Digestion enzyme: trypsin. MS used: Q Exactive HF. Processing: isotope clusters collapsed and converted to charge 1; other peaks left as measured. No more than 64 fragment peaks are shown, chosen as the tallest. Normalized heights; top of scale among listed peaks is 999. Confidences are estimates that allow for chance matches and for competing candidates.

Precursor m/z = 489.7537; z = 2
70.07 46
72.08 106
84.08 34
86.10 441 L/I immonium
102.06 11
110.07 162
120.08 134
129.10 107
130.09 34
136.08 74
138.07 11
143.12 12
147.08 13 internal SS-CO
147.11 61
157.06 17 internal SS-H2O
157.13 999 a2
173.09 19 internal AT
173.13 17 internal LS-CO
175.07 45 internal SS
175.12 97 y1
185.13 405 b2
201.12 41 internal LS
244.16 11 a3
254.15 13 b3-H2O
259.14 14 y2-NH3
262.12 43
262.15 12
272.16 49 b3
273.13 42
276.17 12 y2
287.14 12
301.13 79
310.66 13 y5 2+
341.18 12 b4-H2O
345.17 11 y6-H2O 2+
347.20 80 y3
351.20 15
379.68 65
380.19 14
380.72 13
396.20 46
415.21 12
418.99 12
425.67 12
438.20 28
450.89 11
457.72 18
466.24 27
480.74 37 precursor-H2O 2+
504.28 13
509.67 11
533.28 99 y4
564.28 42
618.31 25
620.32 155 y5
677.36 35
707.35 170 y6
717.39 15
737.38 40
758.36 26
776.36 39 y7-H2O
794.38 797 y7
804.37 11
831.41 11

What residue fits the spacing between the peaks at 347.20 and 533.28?
The two peaks differ by 186.08; this matches tryptophan (W), residue mass 186.08.

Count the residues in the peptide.
9 residues in total.

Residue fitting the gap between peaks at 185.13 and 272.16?
The residue matching the gap of 87.03 is serine (S), residue mass 87.03.

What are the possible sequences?
* ALSSSWATR	very strong, 99%

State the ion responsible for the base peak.
m/z 157.13, ion a2, the first 2 residues (AL), charge 1+, minus CO.

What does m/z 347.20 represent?
The ion y3 gives the peak at m/z 347.20; it corresponds to the last 3 residues (ATR), charge 1+.

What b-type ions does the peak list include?
b2 and b3.